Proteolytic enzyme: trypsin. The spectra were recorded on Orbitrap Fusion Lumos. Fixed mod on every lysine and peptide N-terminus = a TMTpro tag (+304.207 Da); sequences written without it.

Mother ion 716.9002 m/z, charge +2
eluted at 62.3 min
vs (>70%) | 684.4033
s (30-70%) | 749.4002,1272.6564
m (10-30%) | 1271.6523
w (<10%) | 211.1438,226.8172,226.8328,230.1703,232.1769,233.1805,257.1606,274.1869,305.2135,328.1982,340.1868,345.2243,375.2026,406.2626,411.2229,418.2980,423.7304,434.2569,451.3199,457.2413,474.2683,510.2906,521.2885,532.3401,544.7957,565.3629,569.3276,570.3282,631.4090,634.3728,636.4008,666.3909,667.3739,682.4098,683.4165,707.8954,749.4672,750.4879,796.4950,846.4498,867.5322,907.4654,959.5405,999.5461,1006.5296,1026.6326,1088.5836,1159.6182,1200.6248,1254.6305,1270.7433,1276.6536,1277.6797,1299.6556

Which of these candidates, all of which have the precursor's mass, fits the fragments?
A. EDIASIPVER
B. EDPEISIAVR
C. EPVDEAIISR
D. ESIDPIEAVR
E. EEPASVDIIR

D: ESIDPIEAVR.

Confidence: secure
What each peak is:
- int(PI), 211.14
- y2-NH3, 257.16
- y2, 274.19
- whole tag, 305.21
- y3-NH3, 328.20
- int(PIE), 340.19
- y3, 345.22
- a1, 406.26
- int(PIEA), 411.22
- b1, 434.26
- y4-NH3, 457.24
- y4, 474.27
- int(PIEAV), 510.29
- b2, 521.29
- y5-NH3, 570.33
- b3, 634.37
- y6-H2O, 666.39
- y6-NH3, 667.37
- y6, 684.40
- prec-H2O^2+, 707.90
- b4, 749.40
- b5, 846.45
- b6, 959.54
- y9, 999.55
- b7, 1088.58
- b8, 1159.62